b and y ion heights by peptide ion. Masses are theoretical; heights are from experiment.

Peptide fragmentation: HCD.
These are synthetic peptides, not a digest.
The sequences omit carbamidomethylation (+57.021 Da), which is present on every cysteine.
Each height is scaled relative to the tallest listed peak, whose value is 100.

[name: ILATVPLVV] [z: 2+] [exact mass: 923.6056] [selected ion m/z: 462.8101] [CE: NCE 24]
Product m/z	INTENSITY	annotation
118.086	100.0	y1
217.155	67.7	y2
227.175	22.0	b2
427.292	35.3	y4
498.329	70.6	b5
595.381	25.6	b6
708.465	95.8	b7
807.534	17.7	b8

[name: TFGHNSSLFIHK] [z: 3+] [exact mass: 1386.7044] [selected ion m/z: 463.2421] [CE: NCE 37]
Product m/z	INTENSITY	annotation
147.113	28.2	y1
249.123	5.0	b2
284.172	100.0	y2
397.256	26.6	y3
443.204	9.6	b4
541.791	5.2	y9++
544.324	30.2	y4
552.777	3.7	b10++
557.247	6.7	b5
570.301	3.3	y10++
644.279	3.9	b6
657.408	10.8	y5
731.311	4.3	b7
831.472	10.1	y7
844.395	3.5	b8
945.515	16.5	y8

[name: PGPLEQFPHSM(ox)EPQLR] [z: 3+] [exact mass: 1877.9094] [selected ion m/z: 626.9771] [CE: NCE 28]
Product m/z	INTENSITY	annotation
155.081	56.3	b2
175.119	26.1	y1
252.134	8.6	b3
365.218	10.3	b4
494.261	23.3	b5
502.253	20.3	b9++
507.245	14.0	y8++
513.314	23.2	y4
545.769	11.5	b10++
555.772	37.3	y9++
619.287	20.2	b11++
622.320	22.8	b6
629.306	25.6	y10++
683.808	17.0	b12++
693.335	26.2	y11++
757.856	67.4	y12++
789.392	16.3	y6
814.398	43.9	y13++
862.925	61.4	y14++
876.424	33.7	y7
891.436	100.0	y15++
1110.536	21.0	y9

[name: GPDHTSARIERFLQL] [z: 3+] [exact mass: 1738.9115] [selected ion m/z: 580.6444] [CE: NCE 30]
Product m/z	INTENSITY	annotation
132.102	16.6	y1
155.081	18.5	b2
270.108	17.2	b3
407.167	8.3	b4
411.696	5.5	b8++
468.238	2.1	b9++
508.215	3.8	b5
532.760	2.8	b10++
573.343	6.5	y9++
616.859	38.4	y10++
667.383	100.0	y11++
735.912	83.2	y12++
740.886	5.9	b13++
793.426	87.8	y13++
804.916	7.8	b14++
918.541	2.6	y7

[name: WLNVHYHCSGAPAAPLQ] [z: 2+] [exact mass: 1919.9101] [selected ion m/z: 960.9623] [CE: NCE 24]
Product m/z	INTENSITY	annotation
147.076	15.4	y1
260.160	4.9	y2
300.171	2.0	b2
357.213	100.0	y3
414.214	3.4	b3
428.250	18.9	y4
499.287	0.8	y5
513.282	1.8	b4
596.340	36.5	y6
650.341	2.8	b5
663.296	9.3	b11++
667.377	1.7	y7
711.822	2.6	b12++
724.399	0.9	y8
747.341	13.5	b13++
782.859	47.7	b14++
811.381	2.5	y15++
813.404	4.5	b6
831.386	11.5	b15++
887.928	28.2	b16++
950.463	4.3	b7
971.461	0.9	y10
1108.520	2.7	y11
1110.494	3.7	b8
1197.526	2.9	b9
1254.547	1.9	b10
1271.584	2.2	y12
1325.584	41.9	b11
1408.643	3.0	y13
1493.674	13.4	b13
1507.711	0.7	y14
1564.711	70.7	b14
1621.754	0.9	y15
1774.848	0.9	b16

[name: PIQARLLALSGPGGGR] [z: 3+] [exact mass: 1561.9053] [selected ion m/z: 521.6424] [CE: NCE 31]
Product m/z	INTENSITY	annotation
175.119	8.5	y1
211.144	15.2	b2
222.122	24.9	y5++
250.632	11.7	y6++
283.674	3.3	b5++
294.148	2.0	y7++
339.203	2.1	b3
340.216	11.3	b6++
346.183	13.9	y4
396.758	9.6	b7++
432.277	21.9	b8++
443.236	26.2	y5
488.819	2.7	b9++
500.258	28.1	y6
587.290	50.6	y7
612.862	13.9	y13++
676.891	100.0	y14++
679.425	6.0	b6
700.374	10.6	y8
733.434	38.1	y15++
771.411	8.9	y9
792.509	3.8	b7
863.546	25.7	b8
976.630	3.7	b9
1063.662	2.6	b10

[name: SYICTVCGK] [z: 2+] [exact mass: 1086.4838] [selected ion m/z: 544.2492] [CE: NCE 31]
Product m/z	INTENSITY	annotation
147.113	3.4	y1
204.134	7.5	y2
251.103	54.5	b2
362.659	4.9	y6++
364.165	34.3	y3
419.202	11.3	y7++
463.233	13.6	y4
500.733	0.7	y8++
564.281	39.3	y5
724.312	100.0	y6
837.396	67.9	y7
1000.459	1.3	y8

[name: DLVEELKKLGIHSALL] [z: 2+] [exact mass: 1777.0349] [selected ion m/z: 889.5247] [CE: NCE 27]
Product m/z	INTENSITY	annotation
132.102	4.7	y1
229.118	25.3	b2
245.186	8.6	y2
328.187	13.1	b3
457.229	8.7	b4
540.314	21.9	y5
586.272	18.7	b5
653.398	5.8	y6
661.414	6.3	y12++
688.401	30.9	b12++
699.356	8.5	b6
710.420	16.7	y7
725.935	11.1	y13++
731.917	15.8	b13++
767.435	59.6	b14++
775.469	14.4	y14++
823.977	100.0	b15++
827.451	3.0	b7
832.011	9.8	y15++
951.599	19.6	y9
955.546	7.3	b8
1068.630	12.9	b9
1079.693	10.4	y10
1192.778	8.2	y11
1238.735	9.1	b11
1321.820	2.7	y12
1450.863	2.5	y13

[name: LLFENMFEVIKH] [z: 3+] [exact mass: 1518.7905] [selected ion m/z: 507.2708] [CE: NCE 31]
Product m/z	INTENSITY	annotation
156.077	57.4	y1
227.175	36.3	b2
248.666	1.4	y4++
284.172	22.9	y2
374.244	1.7	b3
386.721	3.3	y6++
397.256	15.0	y3
452.241	4.6	y7++
496.324	13.9	y4
503.286	1.0	b4
509.263	26.1	y8++
573.784	22.4	y9++
625.367	24.6	y5
647.318	100.0	y10++
703.860	22.8	y11++
748.370	3.8	b6
772.435	34.7	y6
903.476	12.3	y7
1017.519	25.5	y8
1146.561	9.5	y9
1293.630	0.8	y10